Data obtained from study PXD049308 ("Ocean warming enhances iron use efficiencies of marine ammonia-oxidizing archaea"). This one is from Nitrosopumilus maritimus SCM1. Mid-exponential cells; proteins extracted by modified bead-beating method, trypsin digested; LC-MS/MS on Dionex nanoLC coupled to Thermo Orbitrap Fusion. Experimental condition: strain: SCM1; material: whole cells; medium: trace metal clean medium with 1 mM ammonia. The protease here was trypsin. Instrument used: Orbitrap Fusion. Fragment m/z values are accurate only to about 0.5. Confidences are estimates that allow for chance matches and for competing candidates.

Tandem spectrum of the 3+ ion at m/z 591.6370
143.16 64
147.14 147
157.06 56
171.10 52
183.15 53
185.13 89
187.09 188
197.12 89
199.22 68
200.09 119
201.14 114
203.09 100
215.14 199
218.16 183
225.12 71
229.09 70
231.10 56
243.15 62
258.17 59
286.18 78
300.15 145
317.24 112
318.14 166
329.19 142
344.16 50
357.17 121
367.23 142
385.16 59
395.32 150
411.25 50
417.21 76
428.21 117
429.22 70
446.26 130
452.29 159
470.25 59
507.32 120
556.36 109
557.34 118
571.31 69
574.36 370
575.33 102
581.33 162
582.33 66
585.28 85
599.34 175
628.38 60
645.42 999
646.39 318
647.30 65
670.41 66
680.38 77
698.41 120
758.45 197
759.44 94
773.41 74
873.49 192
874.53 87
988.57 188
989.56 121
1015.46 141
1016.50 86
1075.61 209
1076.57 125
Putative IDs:
1. EIGLGEVSDDLAQEVAK 99%
PTMs: none | Error: +2.9 ppm | Matched intensity: 70% | Bonds covered: 14 of 16 | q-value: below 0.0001 | Source protein: Succinate--CoA ligase (ADP-forming) (Nmar_1123, A9A4P1) | Protein positions: 135-151 | Species: Nitrosopumilus maritimus | Observed mass: 1771.889 Da | Order not shown by the fragments: E1-I2, L4-G5
Peak identities:
147.14	y1
218.16	y2
317.24	y3
446.26	y4
574.36	y5
645.42	y6
758.45	y7
873.49	y8
988.57	y9
1075.61	y10
243.15	b2
300.15	b3
470.25	b5
599.34	b6
698.41	b7
1015.46	b10
200.09	y2-H2O
557.34	y5-NH3
628.38	y6-NH3
225.12	b2-H2O
395.32	b4-H2O
452.29	b5-H2O
581.33	b6-H2O
680.38	b7-H2O
215.14	a2
571.31	a6
670.41	a7
428.21	y4-H2O or y8-H2O²⁺
575.33	y5+i
582.33	b6-H2O+i
646.39	y6+i
759.44	y7+i
874.53	y8+i
989.56	y9+i
1016.50	b10+i
1076.57	y10+i